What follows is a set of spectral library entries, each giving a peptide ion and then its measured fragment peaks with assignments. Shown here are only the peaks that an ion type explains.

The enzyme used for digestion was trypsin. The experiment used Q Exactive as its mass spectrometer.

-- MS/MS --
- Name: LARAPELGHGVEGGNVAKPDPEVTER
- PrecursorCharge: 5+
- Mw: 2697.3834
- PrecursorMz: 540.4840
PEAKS
175.119, int 23 y1; 185.092, int 4 internal PD-CO; 199.107, int 4 internal PE-CO; 200.139, int 7 internal AK
203.104, int 3 internal TE-CO; 213.087, int 9 internal PD; 227.103, int 10 internal PE; 231.098, int 3 internal TE
304.163, int 9 y2; 341.183, int 3 internal KPD; 341.230, int 5 b3; 405.210, int 60 y3
504.279, int 59 y4; 615.313, int 7 y5-H2O; 633.321, int 8 y5; 638.372, int 13 b6
712.371, int 8 y6-H2O; 730.377, int 41 y6; 751.454, int 8 b7; 808.470, int 30 b8
917.535, int 19 a9; 942.452, int 27 y8; 945.524, int 22 b9; 974.557, int 7 a10
984.538, int 4 b10-H2O; 1002.553, int 51 b10; 1070.563, int 5 y9; 1073.618, int 10 a11
1101.609, int 21 b11; 1123.577, int 6 y10-H2O; 1141.588, int 25 y10; 1230.662, int 27 b12
1240.662, int 7 y11; 1287.685, int 20 b13; 1344.707, int 34 b14; 1430.746, int 8 a15
1440.738, int 9 b15-H2O; 1458.743, int 100 b15; 1557.812, int 15 b16; 1611.829, int 7 b17-NH3
1628.852, int 21 b17; 1756.946, int 4 b18; 1951.016, int 6 b20-H2O; 1952.012, int 38 b20-NH3
1969.024, int 78 b20; 2066.089, int 23 b21; 2178.099, int 19 b22-NH3; 2195.125, int 97 b22
How sure: 99%